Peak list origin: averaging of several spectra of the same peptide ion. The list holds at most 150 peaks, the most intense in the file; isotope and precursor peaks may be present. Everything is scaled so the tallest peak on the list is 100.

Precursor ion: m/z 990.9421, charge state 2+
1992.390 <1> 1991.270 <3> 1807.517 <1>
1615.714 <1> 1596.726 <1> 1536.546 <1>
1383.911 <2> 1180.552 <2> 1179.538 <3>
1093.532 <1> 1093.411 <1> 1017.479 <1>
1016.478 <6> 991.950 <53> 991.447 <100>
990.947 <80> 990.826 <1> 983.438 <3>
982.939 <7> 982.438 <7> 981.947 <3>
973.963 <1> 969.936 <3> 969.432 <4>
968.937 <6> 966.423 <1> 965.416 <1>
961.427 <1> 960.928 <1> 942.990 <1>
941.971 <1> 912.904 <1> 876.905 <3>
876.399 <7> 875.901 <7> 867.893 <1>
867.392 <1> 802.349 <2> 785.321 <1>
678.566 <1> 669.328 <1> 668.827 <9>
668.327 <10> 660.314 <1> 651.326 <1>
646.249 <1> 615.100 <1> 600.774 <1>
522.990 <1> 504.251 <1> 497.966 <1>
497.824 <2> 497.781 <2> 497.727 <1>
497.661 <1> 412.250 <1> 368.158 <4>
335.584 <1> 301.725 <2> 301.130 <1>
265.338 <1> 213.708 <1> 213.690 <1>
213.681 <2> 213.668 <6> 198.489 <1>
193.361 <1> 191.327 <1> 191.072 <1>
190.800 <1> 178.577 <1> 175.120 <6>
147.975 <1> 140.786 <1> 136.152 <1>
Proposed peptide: TEHYDRYPHMFSGGQR (0.99)
PTMs: none | Chemical formula: C86H121N27O26S | Cleavages seen: 8 of 15 | Protein match: Dipeptide transport ATP-binding protein DppF (dppF, P37313) | Species: Escherichia coli | Residues the ladder does not order: T1-E2, Y4-D5, P8-M10, S12-Q15
Annotation: 175.120 (y1), 301.130 (int(HY)), 368.158 (b3), 504.251 (y5), 646.249 (b5), 651.326 (y6), 668.327 (y11(2+)), 668.827 (y11(2+) 13C), 669.328 (y11(2+) 13C2), 785.321 (b6-NH3), 802.349 (b6), 867.392 (y14-NH3(2+)), 867.893 (y14-NH3(2+) 13C), 875.901 (y14(2+)), 876.399 (y14(2+) 13C), 876.905 (y14(2+) 13C2), 965.416 (b7), 966.423 (b7 13C), 981.947 (parent-H2O(2+)), 982.438 (parent-NH3(2+)), 982.939 (parent-NH3(2+) 13C), 983.438 (parent-NH3(2+) 13C2), 990.947 (parent(2+)), 991.447 (parent(2+) 13C), 991.950 (parent(2+) 13C2), 1016.478 (y9), 1017.479 (y9 13C), 1179.538 (y10), 1180.552 (y10 13C)

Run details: Species: Escherichia coli. Dissociation method: HCD.